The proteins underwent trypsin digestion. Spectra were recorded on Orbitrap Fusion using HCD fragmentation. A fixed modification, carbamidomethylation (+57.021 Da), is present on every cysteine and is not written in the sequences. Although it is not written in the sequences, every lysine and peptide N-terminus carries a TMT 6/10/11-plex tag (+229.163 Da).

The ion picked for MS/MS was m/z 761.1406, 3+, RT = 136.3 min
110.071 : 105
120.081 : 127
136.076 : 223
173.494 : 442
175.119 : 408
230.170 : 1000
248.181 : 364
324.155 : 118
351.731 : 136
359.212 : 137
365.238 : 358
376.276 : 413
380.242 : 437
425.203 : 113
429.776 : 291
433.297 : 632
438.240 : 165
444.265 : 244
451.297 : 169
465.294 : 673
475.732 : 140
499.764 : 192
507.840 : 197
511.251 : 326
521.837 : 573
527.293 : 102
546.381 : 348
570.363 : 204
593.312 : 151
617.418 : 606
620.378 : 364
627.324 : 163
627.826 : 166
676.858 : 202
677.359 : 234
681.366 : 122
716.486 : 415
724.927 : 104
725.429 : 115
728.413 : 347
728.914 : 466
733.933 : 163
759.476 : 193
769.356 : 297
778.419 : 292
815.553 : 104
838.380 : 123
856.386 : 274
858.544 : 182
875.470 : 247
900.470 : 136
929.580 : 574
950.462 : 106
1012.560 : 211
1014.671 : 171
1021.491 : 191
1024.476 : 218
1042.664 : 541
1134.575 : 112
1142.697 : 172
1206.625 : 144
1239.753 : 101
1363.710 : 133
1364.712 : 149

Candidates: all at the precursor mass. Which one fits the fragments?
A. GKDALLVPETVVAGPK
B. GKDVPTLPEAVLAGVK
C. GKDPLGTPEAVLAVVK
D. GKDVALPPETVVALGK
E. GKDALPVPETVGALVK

Candidate D: GKDVALPPETVVALGK. How many b and y ions match? 3 for A, 8 for B, 3 for C, 19 for D and 8 for E.

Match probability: 0.99
Peaks accounted for: y1+ (376.28), y2+ (433.30), y3+ (546.38), y4+ (617.42), y5+ (716.49), y6+ (815.55), y9+ (1142.70), y10+ (1239.75), y10++ (620.38), b3+ (759.48), b3++ (380.24), b4+ (858.54), b4++ (429.78), b5+ (929.58), b5++ (465.29), b6+ (1042.66), b6++ (521.84), b7++ (570.36), b10++ (733.93), b10-H2O++ (724.93), a6+ (1014.67), internal PPE (324.16), internal PPET (425.20), intact tag (230.17), b10-H2O++ 13C (725.43)